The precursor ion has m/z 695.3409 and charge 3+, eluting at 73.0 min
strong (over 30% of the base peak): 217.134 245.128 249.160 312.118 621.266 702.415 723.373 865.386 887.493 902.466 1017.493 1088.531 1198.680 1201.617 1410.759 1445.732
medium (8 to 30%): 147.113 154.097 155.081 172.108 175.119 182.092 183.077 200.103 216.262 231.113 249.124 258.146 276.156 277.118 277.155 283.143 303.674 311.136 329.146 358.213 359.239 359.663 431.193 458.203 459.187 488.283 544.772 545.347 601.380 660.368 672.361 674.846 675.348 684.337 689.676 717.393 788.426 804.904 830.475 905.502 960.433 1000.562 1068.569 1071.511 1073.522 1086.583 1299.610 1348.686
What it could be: {"QAEFYPFLADNQDRIEK": "almost certain"}
Formula: C94H138N24O30
Mass error: -0.1 ppm
Share of listed intensity explained: 58%
Cleavages seen: 13 of 16
Species: Streptococcus mutans
Precursor neutral mass: 2083.001 Da
Residues whose order the peaks leave open: Q1-A2, D13-I15
Identified fragments:
y1+	147.113
a2+	172.108
b2-H2O+	182.092
b2-NH3+	183.077
b2+	200.103
int PF-CO	217.134
int PF	245.128
int EF-CO	249.124
y2-H2O+	258.146
y2+	276.156
int EF	277.118
b3-H2O+	311.136
b3-NH3+	312.118
b3+	329.146
int PFL	358.213
b4-H2O+	458.203
b4-NH3+	459.187
y9++	544.772
b5-H2O+	621.266
y5+	660.368
y11++	674.846
y11++ 13C	675.348
y12++	723.373
y6+	788.426
y13++	804.904
b7-H2O+	865.386
y7+	902.466
y8+	1017.493
y9-NH3+	1071.511
y9+	1088.531
y10+	1201.617
y11+	1348.686
y12+	1445.732

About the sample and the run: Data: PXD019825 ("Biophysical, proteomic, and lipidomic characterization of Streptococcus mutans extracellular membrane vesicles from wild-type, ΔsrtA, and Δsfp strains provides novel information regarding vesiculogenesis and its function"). The sample was prepared from Streptococcus mutans serotype C. Sample conditions: material: cytoplasmic membrane; medium: Terleckyj defined medium; genotype: wild type. The digest was prepared with trypsin. Recorded on Q Exactive HF.